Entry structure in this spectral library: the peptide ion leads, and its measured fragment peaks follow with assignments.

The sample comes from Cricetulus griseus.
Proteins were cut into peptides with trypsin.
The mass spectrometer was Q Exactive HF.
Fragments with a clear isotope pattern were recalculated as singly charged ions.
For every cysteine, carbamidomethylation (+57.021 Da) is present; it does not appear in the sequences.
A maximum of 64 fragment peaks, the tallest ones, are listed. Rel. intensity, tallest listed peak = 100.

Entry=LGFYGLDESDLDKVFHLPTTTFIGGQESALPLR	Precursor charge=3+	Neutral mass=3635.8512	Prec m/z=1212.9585
m/z	I(rel)	Ion
155.081	5
175.118	6	y1
185.092	4
268.129	44
286.139	8	int. GLD
303.213	16
313.151	4
318.181	9	b3
339.165	33
357.175	12
384.189	7
385.253	10	y3
471.220	4
475.263	6
510.273	5	a5
538.265	5	b5
594.280	5
613.293	4
625.388	4
656.411	6	y6
687.412	4
850.484	5
918.941	5	b16(2+)
968.506	4
978.539	6
1027.552	32	y10
1055.553	5
1089.575	5
1091.623	11
1140.642	15	y11
1204.711	4
1270.673	4	y23(2+)
1287.702	12	y12
1299.621	11
1327.197	5
1359.595	5
1388.745	9	y13
1404.824	8
1469.730	4
1470.721	6
1567.881	8
1687.897	100	y16
1699.814	5	b15
1800.982	10	y17
1906.082	21
1922.959	4
1939.050	6
1949.948	6	b17
1977.109	16
2265.205	6
2312.261	7	y21
2365.258	6
2523.333	11	y23-NH3
2722.410	8
2743.441	4
2871.459	7	y26
2881.449	9
2986.490	17	y27
3009.522	15
3099.571	5	y28
3156.586	20	y29
3246.621	7
3264.635	55
3319.656	9	y30
Probability: 99%